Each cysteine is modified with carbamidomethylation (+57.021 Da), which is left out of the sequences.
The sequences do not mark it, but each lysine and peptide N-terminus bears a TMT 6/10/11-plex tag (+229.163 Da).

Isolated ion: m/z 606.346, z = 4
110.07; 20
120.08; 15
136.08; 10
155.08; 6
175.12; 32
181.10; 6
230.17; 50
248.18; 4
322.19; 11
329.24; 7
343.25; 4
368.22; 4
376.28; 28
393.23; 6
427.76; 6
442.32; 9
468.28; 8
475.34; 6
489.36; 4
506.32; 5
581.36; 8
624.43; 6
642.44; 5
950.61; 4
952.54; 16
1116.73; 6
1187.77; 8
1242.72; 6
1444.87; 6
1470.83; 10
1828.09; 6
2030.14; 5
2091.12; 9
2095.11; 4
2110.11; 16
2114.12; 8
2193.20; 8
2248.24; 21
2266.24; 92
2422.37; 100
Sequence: YISKYELDKAFSDR
Confidence in the match: 99%
Formula: C103[13C]12H179N22[15N]3O31 | Theoretical neutral mass: 2421.3512 Da | Share of listed intensity explained: 49% | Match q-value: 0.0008 | Source protein: Complement C3 (C3, P01024) | Location: 1428-1441
Labelled peaks: {"F immonium": 120.08, "Y immonium": 136.08, "y1": 175.12, "intact tag": 230.17, "b1": 393.23, "b2": 506.32, "b4": 950.61, "y6": 952.54, "b6": 1242.72, "b8": 1470.83, "b9": 1828.09, "y13": 2030.14, "b13": 2248.24, "precursor": 2422.37}

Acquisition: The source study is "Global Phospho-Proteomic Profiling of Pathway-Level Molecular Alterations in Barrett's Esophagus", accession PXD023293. The sample was taken from Homo sapiens. Recorded for this sample: material: esophageal biopsy; multiplexed: Barrett's esophagus, paired adjacent normal and non-Barrett's control biopsies. enzyme=trypsin. Mass spectrometer: Q Exactive HF-X. Charge deconvolution was applied to those fragments whose charge was readable.